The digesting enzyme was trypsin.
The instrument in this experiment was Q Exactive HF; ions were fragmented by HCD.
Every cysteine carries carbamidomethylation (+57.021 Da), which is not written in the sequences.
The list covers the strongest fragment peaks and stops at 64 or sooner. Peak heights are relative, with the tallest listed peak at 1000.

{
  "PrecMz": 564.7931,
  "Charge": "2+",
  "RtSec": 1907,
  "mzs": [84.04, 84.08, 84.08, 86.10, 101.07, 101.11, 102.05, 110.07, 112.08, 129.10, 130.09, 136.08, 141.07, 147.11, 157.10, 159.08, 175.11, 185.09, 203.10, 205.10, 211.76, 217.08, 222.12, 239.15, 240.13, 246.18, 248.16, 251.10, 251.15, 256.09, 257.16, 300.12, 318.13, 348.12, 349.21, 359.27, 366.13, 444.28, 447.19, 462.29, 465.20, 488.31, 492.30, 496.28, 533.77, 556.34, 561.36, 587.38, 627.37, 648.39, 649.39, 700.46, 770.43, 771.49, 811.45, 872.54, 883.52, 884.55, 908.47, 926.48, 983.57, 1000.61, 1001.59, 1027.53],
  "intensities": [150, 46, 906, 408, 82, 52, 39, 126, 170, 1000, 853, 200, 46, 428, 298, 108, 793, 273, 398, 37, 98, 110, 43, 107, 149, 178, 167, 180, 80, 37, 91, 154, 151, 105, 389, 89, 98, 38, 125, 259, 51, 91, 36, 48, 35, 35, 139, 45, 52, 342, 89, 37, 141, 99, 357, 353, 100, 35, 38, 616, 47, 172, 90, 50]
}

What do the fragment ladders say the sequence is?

The precursor has m/z 564.7931 and charge 2+, which gives a neutral mass of 1127.572 Da.

Start at 19.018 (water plus a proton) and follow the y series from the C-terminus:
y1 147.11: +128.09 = K
y2 248.16: +101.05 = T
y3 349.21: +101.05 = T
y4 462.29: +113.08 = L/I
y5 561.36: +99.07 = V
y6 648.39: +87.03 = S
y7 811.45: +163.06 = Y
y8 926.48: +115.03 = D
y9 1027.53: +101.05 = T
Remaining mass between the last y ion and MH+: 101.05 = T

b series | from N-terminus | start H+ (1.007):
b2 203.10: +202.09 = a gap that may be A + M, or T + T (this step gives no order)
b3 318.13: +115.03 = D

TTDYSVLTTK, calculated mass 1127.571 Da, is the peptide that was matched. The masses do not tell L from I, so that choice is not read from the ladders.

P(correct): 99%
Identified fragments: {"imm. K-NH3": 84.08, "imm. L/I": 86.10, "imm. K": 101.11, "y1-H2O": 129.10, "y1-NH3": 130.09, "imm. Y": 136.08, "y1": 147.11, "a2": 175.11, "b2-H2O": 185.09, "b2": 203.10, "TD internal": 217.08, "y2": 248.16, "YS internal": 251.10, "b3-H2O": 300.12, "b3": 318.13, "DYS-H2O internal": 348.12, "y3": 349.21, "DYS internal": 366.13, "y4-H2O": 444.28, "y4": 462.29, "DYSV internal": 465.20, "y5": 561.36, "y6": 648.39, "y7": 811.45, "y8-H2O": 908.47, "y8": 926.48, "y9": 1027.53}